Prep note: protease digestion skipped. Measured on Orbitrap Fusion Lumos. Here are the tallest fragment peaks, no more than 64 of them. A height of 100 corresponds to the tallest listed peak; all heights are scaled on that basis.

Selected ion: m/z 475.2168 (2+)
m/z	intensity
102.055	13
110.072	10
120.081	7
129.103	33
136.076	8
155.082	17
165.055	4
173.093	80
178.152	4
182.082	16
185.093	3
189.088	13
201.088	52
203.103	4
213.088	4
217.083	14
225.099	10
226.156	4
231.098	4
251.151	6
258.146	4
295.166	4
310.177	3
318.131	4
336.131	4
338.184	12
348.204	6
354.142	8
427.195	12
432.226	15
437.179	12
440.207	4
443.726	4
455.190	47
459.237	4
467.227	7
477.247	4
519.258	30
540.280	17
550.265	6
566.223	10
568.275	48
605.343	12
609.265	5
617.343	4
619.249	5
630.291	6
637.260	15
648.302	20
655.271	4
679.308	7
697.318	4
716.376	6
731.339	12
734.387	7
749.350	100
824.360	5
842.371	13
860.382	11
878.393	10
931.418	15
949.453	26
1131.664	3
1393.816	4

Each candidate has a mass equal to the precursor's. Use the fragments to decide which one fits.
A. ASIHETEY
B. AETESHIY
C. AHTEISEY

B, peptide AETESHIY. For the b and y ions, the match counts are 2 for A, 9 for B and 2 for C.

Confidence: 0.99
Assigned peaks: y1 (182.082), y2 (295.166), y3 (432.226), y4 (519.258), y5 (648.302), y6 (749.350), y7 (878.393), b2 (201.088), b6 (655.271), y5-H2O (630.291), y6-H2O (731.339), y7-H2O (860.382), b6-H2O (637.260), a2 (173.093), internal ES-CO (189.088), internal ET-CO (203.103), internal ET-H2O (213.088), internal ES (217.083), internal SH (225.099), internal ET (231.098), internal HI (251.151), internal TES (318.131), internal ESH-H2O (336.131), internal SHI (338.184), internal ESH (354.142), internal TESH (455.190), internal ESHI (467.227), immonium E (102.055), immonium H (110.072), immonium Y (136.076)